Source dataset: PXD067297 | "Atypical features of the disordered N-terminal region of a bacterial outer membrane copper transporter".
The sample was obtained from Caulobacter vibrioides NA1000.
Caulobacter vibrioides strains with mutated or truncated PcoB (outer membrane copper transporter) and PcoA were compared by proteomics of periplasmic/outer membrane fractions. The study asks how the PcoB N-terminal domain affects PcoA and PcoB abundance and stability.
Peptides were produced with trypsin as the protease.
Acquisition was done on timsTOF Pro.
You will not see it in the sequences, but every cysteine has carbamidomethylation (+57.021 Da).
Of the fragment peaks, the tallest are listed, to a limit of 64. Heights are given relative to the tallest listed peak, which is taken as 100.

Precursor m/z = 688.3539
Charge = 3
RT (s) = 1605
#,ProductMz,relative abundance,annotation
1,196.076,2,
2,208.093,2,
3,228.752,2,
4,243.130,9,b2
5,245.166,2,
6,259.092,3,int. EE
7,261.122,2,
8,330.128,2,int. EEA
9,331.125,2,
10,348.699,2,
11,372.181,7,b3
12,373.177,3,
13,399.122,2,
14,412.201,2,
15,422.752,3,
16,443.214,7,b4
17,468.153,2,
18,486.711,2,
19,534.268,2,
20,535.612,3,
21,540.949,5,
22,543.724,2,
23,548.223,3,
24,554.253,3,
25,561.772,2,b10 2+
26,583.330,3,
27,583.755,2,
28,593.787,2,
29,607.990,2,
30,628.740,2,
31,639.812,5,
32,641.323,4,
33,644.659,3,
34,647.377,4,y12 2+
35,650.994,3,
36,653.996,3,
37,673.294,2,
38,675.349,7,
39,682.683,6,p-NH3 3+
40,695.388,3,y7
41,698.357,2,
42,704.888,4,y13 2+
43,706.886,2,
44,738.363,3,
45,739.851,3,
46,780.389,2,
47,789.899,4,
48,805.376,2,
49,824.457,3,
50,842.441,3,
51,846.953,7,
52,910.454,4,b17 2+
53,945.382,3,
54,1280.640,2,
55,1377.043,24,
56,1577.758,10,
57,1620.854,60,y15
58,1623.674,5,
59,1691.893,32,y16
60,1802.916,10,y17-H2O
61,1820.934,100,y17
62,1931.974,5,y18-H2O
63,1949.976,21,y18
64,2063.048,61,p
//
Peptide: LEEAPDDRPVVFSAHGVPK
How sure: high
Chemical formula: C92H143N25O29; Theoretical neutral mass: 2062.0484 Da; Mass error: -4.1 ppm; Bond coverage: 9 of 18; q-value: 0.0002; Measured neutral mass: 2062.040 Da